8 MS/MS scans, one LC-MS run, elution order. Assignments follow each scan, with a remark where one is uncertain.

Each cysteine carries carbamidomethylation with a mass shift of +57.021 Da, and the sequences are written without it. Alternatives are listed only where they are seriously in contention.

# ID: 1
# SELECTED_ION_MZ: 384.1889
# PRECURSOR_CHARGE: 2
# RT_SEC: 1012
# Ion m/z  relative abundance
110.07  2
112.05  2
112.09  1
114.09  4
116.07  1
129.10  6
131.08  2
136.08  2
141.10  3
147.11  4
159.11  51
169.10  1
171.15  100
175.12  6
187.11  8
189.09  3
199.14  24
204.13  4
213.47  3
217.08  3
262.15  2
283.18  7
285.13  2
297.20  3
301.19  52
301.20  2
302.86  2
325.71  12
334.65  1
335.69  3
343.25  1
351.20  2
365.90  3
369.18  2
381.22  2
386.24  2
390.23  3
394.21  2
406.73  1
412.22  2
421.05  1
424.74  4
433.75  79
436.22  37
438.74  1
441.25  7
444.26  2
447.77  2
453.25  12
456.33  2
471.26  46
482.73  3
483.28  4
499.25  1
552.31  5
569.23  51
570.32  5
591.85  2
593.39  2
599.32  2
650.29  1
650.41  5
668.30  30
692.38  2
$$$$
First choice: VVS[+79.9663]TPGK
Estimated probability: 55%
Close rivals: VVST[+79.9663]PGK, 40%
Too few site-determining ions to place the modification firmly.
Peak labels, assuming the first:
147.11: y1
204.13: y2
301.19: y3
569.23: y5
668.30: y6
334.65: y6++
199.14: b2
129.10: y1-H2O
187.11: y2-NH3
283.18: y3-H2O
471.26: y5-H3PO4
570.32: y6-H3PO4
650.29: y6-H2O
171.15: a2

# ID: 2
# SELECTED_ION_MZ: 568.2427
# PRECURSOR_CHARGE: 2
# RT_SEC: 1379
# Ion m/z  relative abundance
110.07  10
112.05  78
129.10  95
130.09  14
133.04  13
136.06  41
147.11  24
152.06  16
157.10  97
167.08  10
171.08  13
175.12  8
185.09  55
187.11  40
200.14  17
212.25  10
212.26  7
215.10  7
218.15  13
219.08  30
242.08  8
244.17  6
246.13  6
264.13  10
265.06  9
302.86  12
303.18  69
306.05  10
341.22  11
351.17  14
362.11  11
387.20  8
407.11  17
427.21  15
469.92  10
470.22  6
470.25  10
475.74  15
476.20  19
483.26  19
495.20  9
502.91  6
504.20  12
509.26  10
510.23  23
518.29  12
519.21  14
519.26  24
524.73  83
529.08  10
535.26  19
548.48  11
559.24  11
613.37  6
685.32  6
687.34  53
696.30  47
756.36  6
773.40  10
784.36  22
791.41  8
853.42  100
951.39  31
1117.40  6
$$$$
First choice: SPPS[+79.9663]PATDQR
Estimated probability: 99%
Peak labels:
175.12: y1
303.18: y2
519.26: y4
687.34: y6
951.39: y8
476.20: y8++
524.73: y9++
185.09: b2
756.36: y7-H3PO4
853.42: y8-H3PO4
427.21: y8-H3PO4++
475.74: y9-H3PO4++
167.08: b2-H2O
264.13: b3-H2O
351.17: b4-H3PO4
157.10: a2
559.24: p-H2O++
265.06: PS[+79.9663] internal
362.11: PPS[+79.9663] internal

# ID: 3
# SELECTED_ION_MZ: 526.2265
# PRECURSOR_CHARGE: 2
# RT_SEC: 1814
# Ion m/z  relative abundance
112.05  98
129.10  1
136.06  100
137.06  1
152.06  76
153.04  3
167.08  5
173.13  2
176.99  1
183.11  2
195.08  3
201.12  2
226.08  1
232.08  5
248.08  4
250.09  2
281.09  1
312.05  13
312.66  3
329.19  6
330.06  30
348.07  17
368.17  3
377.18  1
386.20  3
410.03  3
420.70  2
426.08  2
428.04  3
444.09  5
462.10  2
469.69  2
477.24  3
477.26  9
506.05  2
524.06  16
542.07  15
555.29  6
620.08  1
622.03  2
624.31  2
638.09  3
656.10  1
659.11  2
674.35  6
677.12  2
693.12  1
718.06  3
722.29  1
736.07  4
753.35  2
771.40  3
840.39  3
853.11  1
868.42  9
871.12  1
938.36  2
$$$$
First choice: LSES[+79.9663]PEPGR
Estimated probability: 90%
Peak labels:
329.19: y3
555.29: y5
722.29: y6
938.36: y8
469.69: y8++
201.12: b2
624.31: y6-H3PO4
312.66: y6-H3PO4++
753.35: y7-H3PO4
377.18: y7-H3PO4++
840.39: y8-H3PO4
420.70: y8-H3PO4++
183.11: b2-H2O
173.13: a2
477.24: p-H3PO4++

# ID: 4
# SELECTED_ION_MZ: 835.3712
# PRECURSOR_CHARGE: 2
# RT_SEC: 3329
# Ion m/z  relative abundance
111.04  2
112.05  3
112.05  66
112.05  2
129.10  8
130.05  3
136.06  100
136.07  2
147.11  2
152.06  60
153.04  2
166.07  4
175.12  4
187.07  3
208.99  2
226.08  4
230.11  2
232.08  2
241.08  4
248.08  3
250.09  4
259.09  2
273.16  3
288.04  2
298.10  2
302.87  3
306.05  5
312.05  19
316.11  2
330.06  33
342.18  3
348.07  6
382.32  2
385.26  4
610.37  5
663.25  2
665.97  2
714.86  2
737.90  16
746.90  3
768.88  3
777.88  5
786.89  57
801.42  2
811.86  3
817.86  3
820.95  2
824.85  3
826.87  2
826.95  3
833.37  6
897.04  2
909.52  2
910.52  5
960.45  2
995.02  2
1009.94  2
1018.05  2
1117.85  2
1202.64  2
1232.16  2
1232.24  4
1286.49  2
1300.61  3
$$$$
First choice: SGKS[+79.9663]GPS[+79.9663]PTTPQPLR
Estimated probability: 80%
Close rivals: other, 20%
Peak labels:
175.12: y1
385.26: y3
610.37: y5
909.52: y8
273.16: b3
342.18: b4-H3PO4
663.25: b7-H3PO4

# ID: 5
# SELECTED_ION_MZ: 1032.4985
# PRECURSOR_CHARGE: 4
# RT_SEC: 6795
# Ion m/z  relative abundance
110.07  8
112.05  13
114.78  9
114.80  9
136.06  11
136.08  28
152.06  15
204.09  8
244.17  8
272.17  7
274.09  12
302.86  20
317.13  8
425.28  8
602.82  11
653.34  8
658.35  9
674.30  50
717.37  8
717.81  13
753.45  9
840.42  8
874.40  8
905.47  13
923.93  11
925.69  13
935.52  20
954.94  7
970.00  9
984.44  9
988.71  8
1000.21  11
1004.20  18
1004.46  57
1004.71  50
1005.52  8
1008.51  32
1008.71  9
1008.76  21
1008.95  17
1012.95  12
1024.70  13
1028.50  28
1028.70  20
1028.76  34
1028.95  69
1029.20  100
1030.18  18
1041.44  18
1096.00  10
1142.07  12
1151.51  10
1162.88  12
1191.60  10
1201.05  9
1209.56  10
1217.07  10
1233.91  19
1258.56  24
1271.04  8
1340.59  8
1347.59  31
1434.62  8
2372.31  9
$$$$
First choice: SIGQRPLGEHQTQTYLQAASDVPVGHSLDPAANY[+79.9663]NSPK
Estimated probability: 45%
Close rivals: SIGQRPLGEHQTQTYLQAASDVPVGHSLDPAANYNS[+79.9663]PK, 15%; other, 40%
Too few site-determining ions to place the modification firmly.
Peak labels, assuming the first:
244.17: y2
1041.44: y9
905.47: b16++
840.42: b15-NH3++
110.07: imm. H
136.08: imm. Y

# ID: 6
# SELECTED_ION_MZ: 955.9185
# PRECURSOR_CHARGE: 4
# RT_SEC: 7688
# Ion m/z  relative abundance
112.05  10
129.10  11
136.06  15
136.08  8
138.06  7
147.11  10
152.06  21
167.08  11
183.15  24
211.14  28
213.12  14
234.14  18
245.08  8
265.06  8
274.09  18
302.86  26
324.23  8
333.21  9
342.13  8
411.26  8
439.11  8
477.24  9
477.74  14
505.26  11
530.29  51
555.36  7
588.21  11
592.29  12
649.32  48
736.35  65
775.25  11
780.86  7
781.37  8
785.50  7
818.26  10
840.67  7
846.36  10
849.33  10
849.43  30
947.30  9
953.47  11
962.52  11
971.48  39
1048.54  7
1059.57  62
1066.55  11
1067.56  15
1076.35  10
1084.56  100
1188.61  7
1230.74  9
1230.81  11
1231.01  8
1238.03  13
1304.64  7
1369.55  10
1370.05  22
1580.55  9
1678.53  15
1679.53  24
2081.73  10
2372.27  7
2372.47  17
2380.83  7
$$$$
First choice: LPQSGSQSSVIPS[+79.9663]PPEDDEEEDNDEPLLSGSGDVSK
Estimated probability: 90%
Peak labels:
147.11: y1
234.14: y2
333.21: y3
505.26: y5
592.29: y6
649.32: y7
736.35: y8
849.43: y9
962.52: y10
1059.57: y11
530.29: y11++
1188.61: y12
211.14: b2
971.48: b10
1084.56: b11
129.10: y1-H2O
953.47: b10-H2O
1066.55: b11-H2O
183.15: a2
245.08: ED internal
265.06: PS[+79.9663] internal
324.23: PLL internal
342.13: PED internal
411.26: PLLS internal
588.21: PS[+79.9663]PPE internal

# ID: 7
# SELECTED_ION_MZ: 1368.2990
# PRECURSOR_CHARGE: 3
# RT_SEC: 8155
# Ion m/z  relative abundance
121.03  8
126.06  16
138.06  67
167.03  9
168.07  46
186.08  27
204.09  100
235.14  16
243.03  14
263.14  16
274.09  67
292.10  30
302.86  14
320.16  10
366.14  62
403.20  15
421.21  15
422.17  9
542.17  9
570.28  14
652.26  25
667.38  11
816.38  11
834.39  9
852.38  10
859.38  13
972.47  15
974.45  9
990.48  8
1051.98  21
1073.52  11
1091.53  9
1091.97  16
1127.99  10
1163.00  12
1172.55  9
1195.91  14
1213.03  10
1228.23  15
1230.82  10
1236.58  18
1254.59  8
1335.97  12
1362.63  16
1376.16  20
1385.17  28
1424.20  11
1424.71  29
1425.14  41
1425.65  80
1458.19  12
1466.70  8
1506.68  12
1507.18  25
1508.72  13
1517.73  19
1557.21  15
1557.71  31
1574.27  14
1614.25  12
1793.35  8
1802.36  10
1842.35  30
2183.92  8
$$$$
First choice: VYGTPETELTYPTNIVAAPLAEEEHVSS[+79.9663]ATSITECDK
Estimated probability: 40%
Close rivals: VYGTPETELTYPTNIVAAPLAEEEHVS[+79.9663]SATSITECDK, 35%; VYGTPETELTYPTNIVAAPLAEEEHVSSAT[+79.9663]SITECDK, 15%; other, 10%
Too few site-determining ions to place the modification firmly.
Peak labels, assuming the first:
422.17: y3
652.26: y5
852.38: y7
1091.97: y19++
1163.00: y21++
1425.14: y26++
1506.68: y27++
1557.21: y28++
263.14: b2
320.16: b3
421.21: b4
990.48: b9
1091.53: b10
1254.59: b11
1376.16: y26-H3PO4++
403.20: b4-H2O
859.38: b8-H2O
972.47: b9-H2O
1073.52: b10-H2O
1236.58: b11-H2O
235.14: a2
1362.63: p-NH3+++
570.28: PETEL internal
1425.65: y26++ M+1
1507.18: y27++ M+1
1557.71: y28++ M+1

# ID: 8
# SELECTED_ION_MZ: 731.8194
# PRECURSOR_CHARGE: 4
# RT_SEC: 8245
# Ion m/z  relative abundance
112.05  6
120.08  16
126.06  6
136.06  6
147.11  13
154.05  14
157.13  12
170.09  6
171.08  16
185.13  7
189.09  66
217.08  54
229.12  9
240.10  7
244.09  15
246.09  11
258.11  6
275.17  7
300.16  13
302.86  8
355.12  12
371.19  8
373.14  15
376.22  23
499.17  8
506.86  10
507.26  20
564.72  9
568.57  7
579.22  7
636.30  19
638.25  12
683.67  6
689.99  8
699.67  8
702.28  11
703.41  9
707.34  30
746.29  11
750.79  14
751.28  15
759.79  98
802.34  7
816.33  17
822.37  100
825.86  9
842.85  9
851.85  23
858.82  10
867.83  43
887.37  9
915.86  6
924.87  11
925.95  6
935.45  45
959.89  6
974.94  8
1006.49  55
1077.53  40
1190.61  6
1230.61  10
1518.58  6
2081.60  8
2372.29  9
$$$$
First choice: SEPSS[+79.9663]PDHGSSTIEQDLAALDAEMTQK
Estimated probability: 55%
Close rivals: SEPS[+79.9663]SPDHGSSTIEQDLAALDAEMTQK, 15%; SEPSSPDHGSS[+79.9663]TIEQDLAALDAEMTQK, 10%; SEPSSPDHGS[+79.9663]STIEQDLAALDAEMTQK, 10%
Too few site-determining ions to place the modification firmly.
Peak labels, assuming the first:
147.11: y1
275.17: y2
376.22: y3
507.26: y4
636.30: y5
707.34: y6
822.37: y7
935.45: y8
1006.49: y9
1077.53: y10
1190.61: y11
217.08: b2
746.29: b14++
867.83: b16++
959.89: b18++
858.82: b16-H2O++
915.86: b17-NH3++
189.09: a2
157.13: LA-CO internal
185.13: LA internal
229.12: DL internal
240.10: EQ-H2O internal
244.09: QD internal
258.11: EQ internal
300.16: DLA internal
355.12: EQD-H2O internal
371.19: IEQ internal
373.14: EQD internal

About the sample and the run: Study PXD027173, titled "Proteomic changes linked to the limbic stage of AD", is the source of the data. Species: Homo sapiens. Postmortem brain regions affected in the limbic stage of Alzheimer's disease (Braak III-IV) were compared with control brains by global proteomics, acetylation stoichiometry and phosphoproteomics. The regions are total hippocampus, CA1, entorhinal cortex and perirhinal cortex. Only 7 runs are deposited here, all from Alzheimer's disease tissue, mostly phosphoproteome runs. Sample details: material: brain tissue, entorhinal cortex; clinical group: Alzheimer's disease (Braak stage III-IV); extract: Fe(III)-IMAC phosphopeptide enrichment. The peptides come from proteins digested with trypsin. Acquired on Q Exactive HF with HCD.